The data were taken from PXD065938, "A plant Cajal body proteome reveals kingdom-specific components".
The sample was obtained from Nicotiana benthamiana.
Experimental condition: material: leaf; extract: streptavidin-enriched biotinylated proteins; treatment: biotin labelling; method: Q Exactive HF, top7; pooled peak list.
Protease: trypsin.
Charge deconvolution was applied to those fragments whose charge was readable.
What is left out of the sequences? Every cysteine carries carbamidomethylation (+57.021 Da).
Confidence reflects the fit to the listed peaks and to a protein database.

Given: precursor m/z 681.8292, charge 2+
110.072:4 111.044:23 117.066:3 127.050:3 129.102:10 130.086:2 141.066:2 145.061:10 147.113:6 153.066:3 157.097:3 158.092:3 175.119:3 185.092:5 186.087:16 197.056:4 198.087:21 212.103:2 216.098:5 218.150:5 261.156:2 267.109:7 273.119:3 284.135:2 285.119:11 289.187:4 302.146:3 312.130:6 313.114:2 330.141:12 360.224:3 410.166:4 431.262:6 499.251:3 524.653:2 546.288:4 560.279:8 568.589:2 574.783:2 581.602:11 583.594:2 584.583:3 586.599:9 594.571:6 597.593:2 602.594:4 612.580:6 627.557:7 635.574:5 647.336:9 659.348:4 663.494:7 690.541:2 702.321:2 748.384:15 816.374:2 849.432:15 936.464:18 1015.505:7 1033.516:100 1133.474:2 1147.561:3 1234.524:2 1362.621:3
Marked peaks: 117.066 (a_2) | 127.050 (b_2-18) | 129.102 (y_1-18) | 130.086 (y_1-17) | 145.061 (b_2) | 147.113 (y_1) | 157.097 (internal-PS-28) | 158.092 (internal-AN-28) | 185.092 (internal-PS) | 186.087 (internal-AN) | 198.087 (b_3-18) | 212.103 (internal-NP) | 216.098 (b_3) | 218.150 (y_2) | 273.119 (internal-SAN) | 289.187 (y_3) | 302.146 (a_4) | 312.130 (b_4-18) | 313.114 (b_4-17) | 330.141 (b_4) | 360.224 (y_4) | 410.166 (b_5-17) | 431.262 (y_5) | 546.288 (y_6) | 647.336 (y_7) | 748.384 (y_8) | 849.432 (y_9) | 936.464 (y_10) | 1015.505 (y_11-18) | 1033.516 (y_11) | 1147.561 (y_12)
Proposed sequence: GSANPSTTTDAAAAK
Chance of being right: 99%
Runners-up: n/a
Modifications: none
Elemental formula: C54H91N17O24
Calculated mass: 1361.6423 Da
Precursor mass error: +1.1 ppm
Intensity explained: 67%
Precursor neutral mass: 1361.644 Da